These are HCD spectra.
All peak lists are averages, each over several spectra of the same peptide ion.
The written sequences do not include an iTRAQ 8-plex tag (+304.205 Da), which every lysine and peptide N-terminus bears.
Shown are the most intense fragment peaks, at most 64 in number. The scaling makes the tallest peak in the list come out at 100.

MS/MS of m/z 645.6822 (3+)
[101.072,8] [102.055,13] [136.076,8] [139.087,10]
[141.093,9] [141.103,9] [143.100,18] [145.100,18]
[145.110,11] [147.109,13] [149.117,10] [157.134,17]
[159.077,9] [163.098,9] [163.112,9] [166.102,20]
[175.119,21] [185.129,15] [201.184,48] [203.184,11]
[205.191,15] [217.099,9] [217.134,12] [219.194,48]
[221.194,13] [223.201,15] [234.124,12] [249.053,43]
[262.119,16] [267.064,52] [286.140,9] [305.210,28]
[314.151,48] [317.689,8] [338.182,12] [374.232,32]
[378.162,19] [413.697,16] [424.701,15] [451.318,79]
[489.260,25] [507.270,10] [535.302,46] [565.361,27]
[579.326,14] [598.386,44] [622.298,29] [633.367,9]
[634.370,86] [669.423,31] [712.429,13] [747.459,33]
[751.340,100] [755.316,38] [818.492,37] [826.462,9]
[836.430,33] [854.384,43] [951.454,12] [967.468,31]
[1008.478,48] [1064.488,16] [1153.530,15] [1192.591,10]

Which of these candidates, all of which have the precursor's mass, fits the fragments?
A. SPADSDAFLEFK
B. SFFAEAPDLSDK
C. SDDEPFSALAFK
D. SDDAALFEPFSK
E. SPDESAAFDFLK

(C)
Matched b and y ions: 2 for A, 1 for B, 7 for C, 4 for D and 1 for E.

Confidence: high
Fragment ions: {"451.318": "y1", "598.386": "y2", "669.423": "y3", "507.270": "b2", "622.298": "b3", "751.340": "b4", "1153.530": "b8", "489.260": "b2-H2O", "1064.488": "b7-H2O", "102.055": "Imm-E", "305.210": "intact tag"}